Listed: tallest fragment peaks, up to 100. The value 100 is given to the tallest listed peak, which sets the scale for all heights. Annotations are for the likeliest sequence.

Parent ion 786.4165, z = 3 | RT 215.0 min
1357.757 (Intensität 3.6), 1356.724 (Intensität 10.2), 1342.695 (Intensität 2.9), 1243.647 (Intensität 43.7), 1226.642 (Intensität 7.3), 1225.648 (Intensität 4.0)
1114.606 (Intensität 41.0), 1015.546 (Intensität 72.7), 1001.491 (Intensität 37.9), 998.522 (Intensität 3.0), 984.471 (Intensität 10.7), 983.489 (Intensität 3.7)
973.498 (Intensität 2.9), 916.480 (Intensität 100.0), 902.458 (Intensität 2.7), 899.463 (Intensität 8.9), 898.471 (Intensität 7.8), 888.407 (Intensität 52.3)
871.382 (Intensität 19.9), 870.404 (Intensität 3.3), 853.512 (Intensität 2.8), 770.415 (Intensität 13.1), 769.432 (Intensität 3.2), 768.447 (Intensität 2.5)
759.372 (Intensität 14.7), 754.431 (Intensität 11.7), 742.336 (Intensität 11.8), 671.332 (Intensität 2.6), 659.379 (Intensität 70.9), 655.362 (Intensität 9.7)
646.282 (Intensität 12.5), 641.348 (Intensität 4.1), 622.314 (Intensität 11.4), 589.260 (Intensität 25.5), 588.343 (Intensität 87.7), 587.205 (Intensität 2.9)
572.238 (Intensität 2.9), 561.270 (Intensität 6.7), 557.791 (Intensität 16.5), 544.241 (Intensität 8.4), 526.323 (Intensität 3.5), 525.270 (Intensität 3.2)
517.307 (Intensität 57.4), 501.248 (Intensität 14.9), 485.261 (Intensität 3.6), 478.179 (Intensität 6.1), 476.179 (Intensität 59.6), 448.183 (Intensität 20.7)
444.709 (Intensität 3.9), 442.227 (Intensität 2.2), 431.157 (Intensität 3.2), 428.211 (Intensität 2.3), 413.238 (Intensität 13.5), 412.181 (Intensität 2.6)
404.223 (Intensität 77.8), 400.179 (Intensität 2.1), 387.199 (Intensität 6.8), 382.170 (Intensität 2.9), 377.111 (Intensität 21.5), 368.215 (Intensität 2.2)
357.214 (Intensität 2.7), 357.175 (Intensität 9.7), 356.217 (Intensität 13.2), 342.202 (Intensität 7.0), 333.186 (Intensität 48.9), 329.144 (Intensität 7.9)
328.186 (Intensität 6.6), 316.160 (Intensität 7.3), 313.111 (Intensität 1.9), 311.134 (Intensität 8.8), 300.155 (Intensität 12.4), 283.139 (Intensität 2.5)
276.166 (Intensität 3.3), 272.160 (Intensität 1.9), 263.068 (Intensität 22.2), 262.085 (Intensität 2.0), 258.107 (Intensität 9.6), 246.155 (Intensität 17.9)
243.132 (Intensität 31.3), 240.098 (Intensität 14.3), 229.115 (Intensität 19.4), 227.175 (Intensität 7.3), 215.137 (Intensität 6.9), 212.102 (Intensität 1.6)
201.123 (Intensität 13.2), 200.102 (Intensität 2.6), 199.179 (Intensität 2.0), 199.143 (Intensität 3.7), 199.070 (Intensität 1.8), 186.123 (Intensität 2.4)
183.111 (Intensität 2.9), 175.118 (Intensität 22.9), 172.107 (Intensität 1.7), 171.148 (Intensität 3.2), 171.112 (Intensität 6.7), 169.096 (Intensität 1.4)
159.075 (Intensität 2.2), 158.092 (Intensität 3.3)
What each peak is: 175.118 y1 +R, 246.155 y2 +A, 333.186 y3 +S, 404.223 y4 +A, 517.307 y5 +I, 588.343 y6 +A, 659.379 y7 +A, 916.480 y9 +EQ, 1015.546 y10 +V, 1114.606 y11 +V, 1243.647 y12 +E, 263.068 b2 +M[Oxidation]D, 377.111 b3 +N, 476.179 b4 +V, 589.260 b5 +I, 646.282 b6 +G, 759.372 b7 +L, 888.407 b8 +E, 1001.491 b9 +I, 1342.695 b12 +IEV, 158.092 y1-NH3, 316.160 y3-NH3, 387.199 y4-NH3, 769.432 y8-H2O, 770.415 y8-NH3, 898.471 y9-H2O, 998.522 y10-NH3, 1225.648 y12-H2O, 199.070 b2-CH4SO, 313.111 b3-CH4SO, 412.181 b4-CH4SO, 572.238 b5-NH3, 742.336 b7-NH3, 870.404 b8-H2O, 871.382 b8-NH3, 983.489 b9-H2O, 984.471 b9-NH3, 448.183 a4, 561.270 a5, 973.498 a9, 159.075 internal AS, 171.112 internal IG, 171.148 internal VV-CO, 172.107 internal QA-CO, 199.143 internal VV, 199.179 internal II-CO, 200.102 internal QA, 201.123 internal EV-CO, 215.137 internal LE-CO, 227.175 internal II, 229.115 internal EV, 240.098 internal EQ-H2O, 243.132 internal LE, 258.107 internal EQ, 272.160 internal IAS, 300.155 internal GLE, 328.186 internal EVV, 329.144 internal DNV, 342.202 internal IEV, 356.217 internal LEI, 357.175 internal VEQ, 400.179 internal EQAA, 413.238 internal IGLE, 428.211 internal VEQA, 442.227 internal DNVI, 485.261 internal EIIE
Ranked matches:
  M[Oxidation]DNVIGLEIIEVVEQAAIASAR (confidence 0.99)
Elemental formula: C101H173N27O35S; Calculated monoisotopic mass: 2356.2308 Da; Error: -1.3 ppm; Matched intensity: 88%; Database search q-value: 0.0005; Order taken from the database: M1-D2, E14-Q15

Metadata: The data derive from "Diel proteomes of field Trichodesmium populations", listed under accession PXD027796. Experimental condition: organism: Trichodesmium; material: colonies of mixed morphology; setting: open ocean surface, subtropical Atlantic; extract: SDS protein extract, tryptic digest. Proteins were digested with trypsin. Instrument: Q Exactive HF.